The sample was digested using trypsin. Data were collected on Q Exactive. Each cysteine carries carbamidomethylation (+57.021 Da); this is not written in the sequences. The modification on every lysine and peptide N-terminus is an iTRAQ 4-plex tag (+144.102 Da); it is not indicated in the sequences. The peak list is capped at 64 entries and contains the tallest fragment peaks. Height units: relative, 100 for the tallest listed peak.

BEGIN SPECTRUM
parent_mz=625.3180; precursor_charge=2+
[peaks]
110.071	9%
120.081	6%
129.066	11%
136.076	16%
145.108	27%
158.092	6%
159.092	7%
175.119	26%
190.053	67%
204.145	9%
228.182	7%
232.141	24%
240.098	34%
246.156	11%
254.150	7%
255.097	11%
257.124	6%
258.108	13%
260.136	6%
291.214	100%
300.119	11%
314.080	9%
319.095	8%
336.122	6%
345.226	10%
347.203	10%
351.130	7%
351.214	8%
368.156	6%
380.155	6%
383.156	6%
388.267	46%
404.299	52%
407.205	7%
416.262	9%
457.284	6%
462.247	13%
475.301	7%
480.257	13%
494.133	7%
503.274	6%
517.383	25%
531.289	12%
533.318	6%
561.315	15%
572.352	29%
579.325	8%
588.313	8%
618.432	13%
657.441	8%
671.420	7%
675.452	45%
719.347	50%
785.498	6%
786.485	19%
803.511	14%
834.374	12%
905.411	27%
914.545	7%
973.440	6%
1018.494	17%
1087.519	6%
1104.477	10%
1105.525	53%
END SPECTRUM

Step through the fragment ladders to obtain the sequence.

The precursor ion at m/z 625.3180 carries charge 2+, so its neutral mass is 1248.621 Da.

y series, read from the C-terminus, beginning at water plus a proton (19.018):
y1 175.119: +156.101 = R
y2 246.156: +71.037 = A
y3 347.203: +101.047 = T
y ion 719.347: +372.144 = possibly W + W
y ion 834.374: +115.027 = D
y ion 905.411: +71.037 = A
y ion 1018.494: +113.083 = L/I
Final y -> MH+: 231.13 = S with the terminal +144.10

The b series goes from the N-terminus, and its starting value is a proton (1.007):
b1 232.141: +231.134 = S with the terminal +144.10
b2 345.226: +113.085 = L/I
b3 416.262: +71.036 = A
b4 531.289: +115.027 = D
b5 588.313: +57.024 = G

The complement of y 347.203 lies 315.12 from b 588.313: perhaps E + W (order unknown)

The steps fix SLADG[315.12 Da]TAR, where a mass stands for residues that they leave open. L stands for leucine or isoleucine, which have the same mass.

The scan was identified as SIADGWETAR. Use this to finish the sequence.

- WE: calculated 315.122, observed 315.12
The whole peptide comes to 1248.622 Da, against 1248.621 measured.

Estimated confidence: 99%
Ions assigned:
145.11: whole tag
158.09: y1-17
159.09: imm(W)
175.12: y1
204.15: a1
232.14: b1
246.16: y2
345.23: b2
347.20: y3
388.27: a3
416.26: b3
531.29: b4
588.31: b5
719.35: y6
834.37: y7
905.41: y8
1018.49: y9